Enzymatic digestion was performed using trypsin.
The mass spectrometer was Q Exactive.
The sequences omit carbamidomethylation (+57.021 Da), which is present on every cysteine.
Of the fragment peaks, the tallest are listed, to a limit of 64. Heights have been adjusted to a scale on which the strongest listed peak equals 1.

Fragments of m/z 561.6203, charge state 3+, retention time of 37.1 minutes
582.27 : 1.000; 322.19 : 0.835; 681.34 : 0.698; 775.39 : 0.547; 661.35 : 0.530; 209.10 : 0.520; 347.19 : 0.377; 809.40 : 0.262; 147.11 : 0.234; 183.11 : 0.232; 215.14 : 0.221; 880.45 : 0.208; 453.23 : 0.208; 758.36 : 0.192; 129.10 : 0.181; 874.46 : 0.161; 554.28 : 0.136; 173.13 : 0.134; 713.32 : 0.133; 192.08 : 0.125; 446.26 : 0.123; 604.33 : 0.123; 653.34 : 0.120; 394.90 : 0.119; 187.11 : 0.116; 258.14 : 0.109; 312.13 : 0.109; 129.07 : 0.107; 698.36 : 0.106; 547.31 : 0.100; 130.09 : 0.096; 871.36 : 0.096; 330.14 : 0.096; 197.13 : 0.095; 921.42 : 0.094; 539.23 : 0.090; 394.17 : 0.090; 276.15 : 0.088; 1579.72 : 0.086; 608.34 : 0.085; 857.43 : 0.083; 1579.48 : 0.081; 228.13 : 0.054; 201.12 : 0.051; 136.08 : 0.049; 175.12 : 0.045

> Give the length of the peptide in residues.
Peptide length = 16 residues.

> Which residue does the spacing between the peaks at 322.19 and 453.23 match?
Taking the difference yields 131.04, in agreement with methionine (M), residue mass 131.04.

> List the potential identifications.
AHLMEVQVNGGTVAEK
Certainty: 0.99

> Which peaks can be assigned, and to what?
y1-H2O	129.10
y1-NH3	130.09
y1	147.11
int(TV-CO)	173.13
int(TV-H2O)	183.11
int(TV)	201.12
b2	209.10
int(VQ)	228.13
y2-H2O	258.14
y2	276.15
b3	322.19
int(NGGT)	330.14
y3	347.19
y4	446.26
b4	453.23
y5	547.31
a5	554.28
b5	582.27
y6	604.33
a6	653.34
y7	661.35
b6	681.34
y8-NH3	758.36
y8	775.39
b7	809.40
y9-NH3	857.43
y9	874.46